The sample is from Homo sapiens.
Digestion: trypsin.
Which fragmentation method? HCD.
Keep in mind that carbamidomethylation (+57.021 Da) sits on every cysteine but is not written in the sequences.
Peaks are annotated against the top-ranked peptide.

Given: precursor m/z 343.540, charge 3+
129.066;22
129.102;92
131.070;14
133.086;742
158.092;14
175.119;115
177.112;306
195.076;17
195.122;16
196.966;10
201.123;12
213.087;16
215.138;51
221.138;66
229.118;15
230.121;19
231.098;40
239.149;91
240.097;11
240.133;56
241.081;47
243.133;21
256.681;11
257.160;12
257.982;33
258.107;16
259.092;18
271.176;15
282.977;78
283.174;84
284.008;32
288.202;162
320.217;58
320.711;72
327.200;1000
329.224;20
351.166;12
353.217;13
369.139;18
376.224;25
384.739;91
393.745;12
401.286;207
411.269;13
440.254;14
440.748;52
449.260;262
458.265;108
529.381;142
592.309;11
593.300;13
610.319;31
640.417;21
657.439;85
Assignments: 175.12 [y1 +R], 288.20 [y2 +L], 401.29 [y3 +L], 529.38 [y4 +K], 657.44 [y5 +Q], 329.22 [y5^2], 393.75 [y6^2 +E], 458.27 [y7^2 +E], 243.13 [b2 +IE], 158.09 [y1-17], 271.18 [y2-17], 256.68 [y4-17^2], 640.42 [y5-17], 320.71 [y5-17^2], 384.74 [y6-18^2], 449.26 [y7-18^2], 610.32 [b5-18], 215.14 [a2]
Top candidate: IEEQKLLR, probability 99%
Modifications: none
Molecular formula: C45H81N13O14
Monoisotopic mass: 1027.6026 Da
Intensity explained: 32%
Bonds covered: 7 of 7
Species: Homo sapiens